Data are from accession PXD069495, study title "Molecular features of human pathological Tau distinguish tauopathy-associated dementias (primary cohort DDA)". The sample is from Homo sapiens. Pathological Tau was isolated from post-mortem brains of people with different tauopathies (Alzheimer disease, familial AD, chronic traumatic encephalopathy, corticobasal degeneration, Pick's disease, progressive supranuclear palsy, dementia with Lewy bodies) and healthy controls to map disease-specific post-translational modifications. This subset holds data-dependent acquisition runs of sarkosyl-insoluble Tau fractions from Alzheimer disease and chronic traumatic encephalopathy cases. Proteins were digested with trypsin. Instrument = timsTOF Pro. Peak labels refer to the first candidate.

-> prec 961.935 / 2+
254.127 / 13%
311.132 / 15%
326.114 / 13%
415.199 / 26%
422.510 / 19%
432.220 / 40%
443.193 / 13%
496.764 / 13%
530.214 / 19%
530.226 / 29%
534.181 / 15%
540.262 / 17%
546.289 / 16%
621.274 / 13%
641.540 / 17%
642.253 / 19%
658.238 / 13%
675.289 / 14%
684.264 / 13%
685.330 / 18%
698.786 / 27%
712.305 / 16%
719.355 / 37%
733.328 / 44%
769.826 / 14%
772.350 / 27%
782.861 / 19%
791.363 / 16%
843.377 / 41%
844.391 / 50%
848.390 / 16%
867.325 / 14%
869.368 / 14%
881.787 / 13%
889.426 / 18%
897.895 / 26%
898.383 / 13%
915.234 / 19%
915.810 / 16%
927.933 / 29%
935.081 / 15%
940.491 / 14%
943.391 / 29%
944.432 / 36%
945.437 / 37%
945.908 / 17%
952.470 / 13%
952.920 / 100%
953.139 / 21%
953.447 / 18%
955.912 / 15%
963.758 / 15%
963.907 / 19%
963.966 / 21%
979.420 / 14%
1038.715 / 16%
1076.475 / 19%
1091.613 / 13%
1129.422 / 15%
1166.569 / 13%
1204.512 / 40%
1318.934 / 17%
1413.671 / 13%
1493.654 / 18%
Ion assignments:
* 432.220 = y4
* 719.355 = y6
* 848.390 = y7
* 979.420 = y8
* 415.199 = b3
* 530.226 = b4
* 772.350 = b6
* 843.377 = b7
* 944.432 = b8
* 1204.512 = b10
* 952.920 = parent-H2O(2+)
* 945.437 = b8 iso1
Best candidate: EREDEIATMEC(+71.04)INNGK
Match confidence: 98%
Mods: propionamide on C11
Molecular formula: C76H127N23O31S2
Calculated monoisotopic mass: 1921.8510 Da
Intensity explained: 32%
Cleavages seen: 8 of 15
Source protein: 4-trimethylaminobutyraldehyde dehydrogenase (ALDH9A1, P49189)
Protein positions: 86-101
Species: Homo sapiens